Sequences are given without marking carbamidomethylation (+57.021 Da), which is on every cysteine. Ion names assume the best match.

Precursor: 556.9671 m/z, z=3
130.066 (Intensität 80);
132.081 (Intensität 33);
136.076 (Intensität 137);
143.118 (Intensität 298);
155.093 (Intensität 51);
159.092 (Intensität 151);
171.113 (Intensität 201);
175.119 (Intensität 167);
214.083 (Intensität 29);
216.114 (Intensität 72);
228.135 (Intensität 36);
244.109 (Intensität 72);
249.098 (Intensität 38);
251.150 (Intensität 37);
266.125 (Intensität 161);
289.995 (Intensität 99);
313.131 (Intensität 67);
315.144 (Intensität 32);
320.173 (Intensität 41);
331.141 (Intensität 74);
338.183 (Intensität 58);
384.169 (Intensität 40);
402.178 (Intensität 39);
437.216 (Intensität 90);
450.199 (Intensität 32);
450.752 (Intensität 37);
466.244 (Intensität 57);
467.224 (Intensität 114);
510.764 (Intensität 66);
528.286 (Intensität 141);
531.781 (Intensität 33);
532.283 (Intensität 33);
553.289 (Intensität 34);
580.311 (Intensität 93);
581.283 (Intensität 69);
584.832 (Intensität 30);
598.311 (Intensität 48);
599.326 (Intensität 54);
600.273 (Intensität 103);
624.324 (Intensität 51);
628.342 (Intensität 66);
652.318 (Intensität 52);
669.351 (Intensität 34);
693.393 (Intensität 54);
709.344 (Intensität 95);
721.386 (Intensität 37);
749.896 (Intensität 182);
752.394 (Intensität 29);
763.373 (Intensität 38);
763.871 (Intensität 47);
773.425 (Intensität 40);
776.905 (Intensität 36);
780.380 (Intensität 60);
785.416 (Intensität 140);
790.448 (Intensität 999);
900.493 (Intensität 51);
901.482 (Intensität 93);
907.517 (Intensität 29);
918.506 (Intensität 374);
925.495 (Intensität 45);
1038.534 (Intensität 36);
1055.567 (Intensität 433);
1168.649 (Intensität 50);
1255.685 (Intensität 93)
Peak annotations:
* 790.448 = y6
* 1055.567 = y8
* 918.506 = y7
* 143.118 = a2
* 171.113 = b2
* 749.896 = y12(2+)
* 175.119 = y1
* 266.125 = int. HQ
* 159.092 = Imm-W
* 528.286 = y8(2+)
* 785.416 = y13(2+)
* 136.076 = Imm-Y
* 467.224 = y3
* 1255.685 = y10
* 901.482 = y7-NH3
* 580.311 = y4
* 331.141 = int. GWS
* 216.114 = int. GW-CO
* 244.109 = int. GW
* 313.131 = int. GWS-H2O
* 628.342 = y10(2+)
* 338.183 = int. SIH
* 466.244 = int. SIHQ
* 693.393 = y5
* 900.493 = y7-H2O
* 1168.649 = y9
* 320.173 = int. SIH-H2O
* 773.425 = y6-NH3
* 402.178 = int. AGWS
* 721.386 = y11(2+)
* 251.150 = int. IH
* 450.752 = y7-H2O(2+)
* 776.905 = y13-NH3(2+)
* 228.135 = b3
* 1038.534 = y8-NH3
* 315.144 = int. AGW
* 450.199 = y3-NH3
* 584.832 = y9(2+)
Sequence: VAGWSIHQPLLYER, near certain
Modifications: none; Explained intensity: 78%; Backbone bonds with an ion: 12 of 13; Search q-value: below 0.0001; Neutral mass: 1667.879 Da

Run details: The analysed material came from Fusarium graminearum. Sample conditions: extract: stress granule-enriched fraction. The peptides come from proteins digested with trypsin. The mass spectrometer was Q Exactive.